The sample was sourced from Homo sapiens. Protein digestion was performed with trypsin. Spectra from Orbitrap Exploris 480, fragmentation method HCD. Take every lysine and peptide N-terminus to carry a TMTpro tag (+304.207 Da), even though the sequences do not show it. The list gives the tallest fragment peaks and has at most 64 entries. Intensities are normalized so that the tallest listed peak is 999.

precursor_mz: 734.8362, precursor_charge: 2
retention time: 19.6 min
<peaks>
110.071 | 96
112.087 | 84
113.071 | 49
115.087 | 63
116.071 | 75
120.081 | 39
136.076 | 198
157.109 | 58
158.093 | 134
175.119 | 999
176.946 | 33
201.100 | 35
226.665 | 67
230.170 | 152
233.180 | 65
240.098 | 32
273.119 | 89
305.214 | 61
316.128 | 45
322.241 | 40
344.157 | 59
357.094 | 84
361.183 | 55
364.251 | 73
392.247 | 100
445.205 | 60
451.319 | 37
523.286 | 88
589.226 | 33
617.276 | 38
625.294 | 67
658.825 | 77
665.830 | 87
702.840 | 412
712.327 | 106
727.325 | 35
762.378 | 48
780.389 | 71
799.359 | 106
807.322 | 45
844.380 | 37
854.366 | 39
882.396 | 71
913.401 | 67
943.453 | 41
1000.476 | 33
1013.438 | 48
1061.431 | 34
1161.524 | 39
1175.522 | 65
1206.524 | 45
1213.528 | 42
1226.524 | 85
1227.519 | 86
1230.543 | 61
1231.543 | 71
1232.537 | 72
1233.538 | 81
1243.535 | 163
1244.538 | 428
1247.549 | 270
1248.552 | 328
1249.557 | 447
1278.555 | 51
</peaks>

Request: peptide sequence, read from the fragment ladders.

With a charge of 2+, the precursor at m/z 734.8362 amounts to 1467.658 Da as a neutral molecule.

y series | from C-terminus | start H2O + H+ (19.018):
y1 175.119: +156.101 = R
y 361.183: +186.064 = a gap, perhaps W, or A + D, or E + G
y 625.294: +264.111 = a gap, perhaps T + Y
y 712.327: +87.033 = S
y 799.359: +87.032 = S
Taking the last y ion from MH+ leaves 669.31 = a gap that this step does not resolve

b series (read from the N-terminus; start 1.007, a proton):
b1 392.247: +391.240 = S with the terminal +304.21
b2 523.286: +131.039 = M
b 844.380: +321.094 = a gap that this step does not resolve

Joining the ladders at b 523.286 and y 799.359: 147.03 = M(+15.99)

Result: SMM(ox)SS<264.111><186.064>R, incomplete where a mass is shown.

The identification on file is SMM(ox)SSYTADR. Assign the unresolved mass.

The gap of 264.111 is YT, calculated 264.111.
The gap of 186.064 is AD, calculated 186.064.
Total: 1467.666 Da calculated, 1467.658 Da from the precursor.

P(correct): 95%
Ions assigned:
mz,ion
175.119,y1
702.840,parent-CH4SO++
136.076,Y immonium
158.093,y1-NH3
712.327,y6
799.359,y7
392.247,b1
273.119,y2-NH3
523.286,b2
112.087,R-NH3 immonium
364.251,a1
780.389,b5-CH4SO
882.396,y8-CH4SO
625.294,y5
305.214,whole tag
445.205,y4-NH3
344.157,y3-NH3
157.109,y1-H2O
361.183,y3
1013.438,y9-CH4SO
943.453,b6-CH4SO
1161.524,b8-H2O
844.380,b5